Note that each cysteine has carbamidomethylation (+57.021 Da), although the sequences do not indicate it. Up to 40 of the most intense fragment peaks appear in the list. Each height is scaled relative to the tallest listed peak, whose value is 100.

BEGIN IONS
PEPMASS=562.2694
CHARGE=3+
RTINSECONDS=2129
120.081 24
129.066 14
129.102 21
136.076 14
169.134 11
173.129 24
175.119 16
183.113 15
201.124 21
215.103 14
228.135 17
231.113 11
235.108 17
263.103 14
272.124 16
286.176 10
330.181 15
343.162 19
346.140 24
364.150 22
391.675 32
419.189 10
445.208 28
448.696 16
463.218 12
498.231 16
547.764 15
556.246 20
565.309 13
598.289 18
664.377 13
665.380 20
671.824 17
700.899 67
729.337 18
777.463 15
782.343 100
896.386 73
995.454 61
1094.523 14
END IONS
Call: AGVDFTVVNPEHDER (prob. 99%)
Mods: none | Share of listed intensity explained: 74%
Fragment matches: 120.081 [F immonium], 129.066 [b(2)], 173.129 [internal TV-CO], 175.119 [y(1)], 183.113 [internal TV-H2O], 201.124 [internal TV], 215.103 [internal VD], 228.135 [b(3)], 235.108 [internal DF-CO], 263.103 [internal DF], 272.124 [internal GVD], 343.162 [b(4)], 346.140 [internal DFT-H2O], 364.150 [internal DFT], 391.675 [y(6)++], 419.189 [y(3)], 448.696 [y(7)++], 463.218 [internal VDFT], 498.231 [y(8)++], 547.764 [y(9)++], 556.246 [y(4)], 598.289 [y(10)++], 671.824 [y(11)++], 729.337 [y(12)++], 782.343 [y(6)], 896.386 [y(7)], 995.454 [y(8)], 1094.523 [y(9)]
Likely co-fragmented peptide: ATLAHAVLKPPTEAPVA, 3+, precursor 562.66. Ions: 286.176 [b(3)], 565.309 [b(6)], 664.377 [b(7)], 777.463 [b(8)]

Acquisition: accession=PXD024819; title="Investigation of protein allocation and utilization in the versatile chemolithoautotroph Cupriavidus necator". This one is from Cupriavidus necator H16. Experimental condition: strain: H16 (DSM 428); genome: GCA_000009285.2; material: whole cells; setting: chemostat steady state; medium: minimal medium, ammonium limitation (fructose carbon source); dilution rate: 0.25 per hour. Enzyme: trypsin. Instrument: Q Exactive HF; fragmentation: HCD.